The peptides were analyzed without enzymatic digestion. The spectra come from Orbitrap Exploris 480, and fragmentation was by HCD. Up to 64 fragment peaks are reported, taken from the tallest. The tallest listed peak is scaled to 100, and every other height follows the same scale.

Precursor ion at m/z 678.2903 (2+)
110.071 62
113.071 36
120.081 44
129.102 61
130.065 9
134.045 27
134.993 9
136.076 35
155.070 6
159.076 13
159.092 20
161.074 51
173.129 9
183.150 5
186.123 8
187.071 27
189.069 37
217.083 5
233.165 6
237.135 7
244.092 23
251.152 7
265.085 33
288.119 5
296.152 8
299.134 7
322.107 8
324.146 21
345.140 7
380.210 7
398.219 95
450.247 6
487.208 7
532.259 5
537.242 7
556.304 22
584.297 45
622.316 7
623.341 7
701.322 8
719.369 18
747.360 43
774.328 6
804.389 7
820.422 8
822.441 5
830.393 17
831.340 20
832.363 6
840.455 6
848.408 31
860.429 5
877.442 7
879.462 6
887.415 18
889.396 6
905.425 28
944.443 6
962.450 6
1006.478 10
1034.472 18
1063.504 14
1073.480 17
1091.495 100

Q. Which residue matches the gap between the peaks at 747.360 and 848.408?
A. Subtraction gives 101.048, which matches the residue mass of threonine (T) (101.048).

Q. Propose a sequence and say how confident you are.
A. FLHWYTGEGMD (very strong)

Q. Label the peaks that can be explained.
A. 134.045 = y1, 265.085 = y2, 322.107 = y3, 398.219 = b3, 584.297 = b4, 747.360 = b5, 848.408 = b6, 905.425 = b7, 1034.472 = b8, 1091.495 = b9, 380.210 = b3-H2O, 830.393 = b6-H2O, 887.415 = b7-H2O, 1073.480 = b9-H2O, 537.242 = b9-H2O 2+, 233.165 = a2, 556.304 = a4, 719.369 = a5, 1006.478 = a8, 1063.504 = a9, 159.076 = internal TG, 161.074 = internal GM-CO, 187.071 = internal GE, 189.069 = internal GM, 244.092 = internal GEG, 251.152 = internal LH, 288.119 = internal TGE, 296.152 = internal HW-CO, 324.146 = internal HW, 345.140 = internal TGEG, 487.208 = internal HWY, 110.071 = H immonium, 120.081 = F immonium, 136.076 = Y immonium, 159.092 = W immonium